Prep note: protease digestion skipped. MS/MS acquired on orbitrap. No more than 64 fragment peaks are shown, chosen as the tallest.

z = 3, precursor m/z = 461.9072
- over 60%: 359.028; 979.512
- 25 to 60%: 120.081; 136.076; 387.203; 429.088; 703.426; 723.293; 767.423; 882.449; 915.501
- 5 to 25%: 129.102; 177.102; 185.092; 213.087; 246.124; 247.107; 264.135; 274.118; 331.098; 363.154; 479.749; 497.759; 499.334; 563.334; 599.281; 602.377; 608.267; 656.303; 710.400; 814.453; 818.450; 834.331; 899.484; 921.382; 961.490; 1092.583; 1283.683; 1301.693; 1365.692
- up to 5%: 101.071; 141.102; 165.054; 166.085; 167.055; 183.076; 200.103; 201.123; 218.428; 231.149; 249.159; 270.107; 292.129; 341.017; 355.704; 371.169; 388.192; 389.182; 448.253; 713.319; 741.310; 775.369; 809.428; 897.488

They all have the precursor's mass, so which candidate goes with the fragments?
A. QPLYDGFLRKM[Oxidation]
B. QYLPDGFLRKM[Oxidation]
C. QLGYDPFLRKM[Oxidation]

QYLPDGFLRKM[Oxidation], option B. Number of matched b and y ions: 5 for A, 7 for B and 3 for C.

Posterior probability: 99%
Ion assignments: 767.423 = y6, 120.081 = imm. F, 882.449 = y7, 136.076 = imm. Y, 915.501 = y8-CH4SO, 703.426 = y6-CH4SO, 387.203 = b3-H2O, 274.118 = b2-H2O, 563.334 = y4, 961.490 = y8-H2O, 213.087 = int PD, 818.450 = y7-CH4SO, 1092.583 = y9, 264.135 = a2, 185.092 = int PD-CO, 599.281 = b5-H2O, 499.334 = y4-CH4SO, 656.303 = b6-H2O, 710.400 = y5, 270.107 = int PDG, 101.071 = a1, 355.704 = y5^2, 292.129 = b2